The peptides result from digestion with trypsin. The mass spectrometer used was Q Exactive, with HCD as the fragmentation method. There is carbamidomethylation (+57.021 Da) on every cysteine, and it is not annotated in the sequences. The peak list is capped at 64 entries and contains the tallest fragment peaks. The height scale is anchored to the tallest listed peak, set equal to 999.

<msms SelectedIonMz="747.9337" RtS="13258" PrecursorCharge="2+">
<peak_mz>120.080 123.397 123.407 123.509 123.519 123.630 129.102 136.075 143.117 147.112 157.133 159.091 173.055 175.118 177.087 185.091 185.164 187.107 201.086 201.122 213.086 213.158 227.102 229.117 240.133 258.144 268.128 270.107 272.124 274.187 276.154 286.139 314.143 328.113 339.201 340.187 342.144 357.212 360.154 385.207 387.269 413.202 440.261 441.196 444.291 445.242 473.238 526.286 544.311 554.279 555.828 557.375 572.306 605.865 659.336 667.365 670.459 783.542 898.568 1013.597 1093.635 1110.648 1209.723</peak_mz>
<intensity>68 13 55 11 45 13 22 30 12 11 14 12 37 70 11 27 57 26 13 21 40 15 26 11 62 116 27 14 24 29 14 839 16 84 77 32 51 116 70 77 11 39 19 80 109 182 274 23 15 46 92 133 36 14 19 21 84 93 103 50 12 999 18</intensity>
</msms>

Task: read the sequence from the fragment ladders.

In neutral form, the 2+ precursor at m/z 747.9337 has a mass of 1493.853 Da.

y ladder (C-terminus first), start = water + proton (19.018):
y1 175.118: +156.100 = R
y2 274.187: +99.069 = V
y3 387.269: +113.082 = L/I
y4 444.291: +57.022 = G
y5 557.375: +113.084 = L/I
y6 670.459: +113.084 = L/I
y7 783.542: +113.083 = L/I
y8 898.568: +115.026 = D
y9 1013.597: +115.029 = D
y10 1110.648: +97.051 = P
y11 1209.723: +99.075 = V
Going from the last y ion to the whole peptide (MH+): 285.14 = a gap consistent with E + R, or V + W

b ions read from the N-terminal end; the starting point is a proton (1.007):
b2 173.055: +172.048 = a gap consistent with D + G
b3 286.139: +113.084 = L/I
b4 385.207: +99.068 = V

Sequence with mass gaps: <172.048>LVPDDLLLGLVR. Leu and Ile weigh the same, so both are written L.

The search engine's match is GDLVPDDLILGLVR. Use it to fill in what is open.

172.048 = GD (calculated 172.048)
Total: 1493.845 Da calculated, 1493.853 Da from the precursor.

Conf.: firm
Ion assignments:
| m/z | ion |
|---|---|
| 173.055 | b2 |
| 175.118 | y1 |
| 185.091 | PD-CO internal |
| 185.164 | LV-CO internal |
| 201.122 | DL-CO internal |
| 213.086 | PD internal |
| 213.158 | LV internal |
| 229.117 | DL internal |
| 258.144 | a3 |
| 268.128 | b3-H2O |
| 274.187 | y2 |
| 286.139 | b3 |
| 328.113 | PDD internal |
| 357.212 | a4 |
| 385.207 | b4 |
| 387.269 | y3 |
| 441.196 | PDDL internal |
| 444.291 | y4 |
| 554.279 | PDDLI internal |
| 555.828 | y10²⁺ |
| 557.375 | y5 |
| 667.365 | PDDLIL internal |
| 670.459 | y6 |
| 783.542 | y7 |
| 898.568 | y8 |
| 1013.597 | y9 |
| 1110.648 | y10 |
| 1209.723 | y11 |